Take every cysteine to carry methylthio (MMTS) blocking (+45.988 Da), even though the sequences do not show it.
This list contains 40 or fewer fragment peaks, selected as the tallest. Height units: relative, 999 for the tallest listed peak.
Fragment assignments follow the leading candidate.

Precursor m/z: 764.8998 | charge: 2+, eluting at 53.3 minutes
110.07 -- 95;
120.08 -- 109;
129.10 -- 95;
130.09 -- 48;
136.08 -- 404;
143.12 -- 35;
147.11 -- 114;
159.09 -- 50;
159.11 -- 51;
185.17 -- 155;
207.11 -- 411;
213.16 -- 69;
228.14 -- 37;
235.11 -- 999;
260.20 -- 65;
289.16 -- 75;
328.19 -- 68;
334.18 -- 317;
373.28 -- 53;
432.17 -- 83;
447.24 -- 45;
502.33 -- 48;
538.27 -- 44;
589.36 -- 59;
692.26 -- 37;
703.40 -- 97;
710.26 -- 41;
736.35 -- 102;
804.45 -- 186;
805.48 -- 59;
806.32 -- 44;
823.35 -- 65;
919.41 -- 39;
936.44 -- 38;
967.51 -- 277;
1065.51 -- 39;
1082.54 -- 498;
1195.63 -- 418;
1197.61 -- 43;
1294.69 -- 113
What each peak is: y1 (147.11) | y2 (260.20) | y3 (373.28) | y4 (502.33) | y5 (589.36) | y6 (703.40) | y7 (804.45) | y8 (967.51) | y9 (1082.54) | y10 (1195.63) | y11 (1294.69) | b2 (235.11) | b3 (334.18) | y1-H2O (129.10) | y1-NH3 (130.09) | y9-NH3 (1065.51) | a2 (207.11) | int. VL-CO (185.17) | int. VL (213.16) | int. VLD (328.19) | int. TNSE (432.17) | Y immonium (136.08)
Ranked matches:
1. YAVLDYTNSEIIK	0.99
Mods: none; Theoretical neutral mass: 1527.7821 Da; Mass error: +1.9 ppm; Share of listed intensity explained: 82%; Bonds covered: 11 of 12; Observed mass: 1527.785 Da; Peptide ends: one end was not made by the enzyme

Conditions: The sample originates from Saccharomyces cerevisiae. Experimental condition: material: mitochondria; method: Orbitrap Exploris 480, DDA positive mode. Digestion protease: trypsin.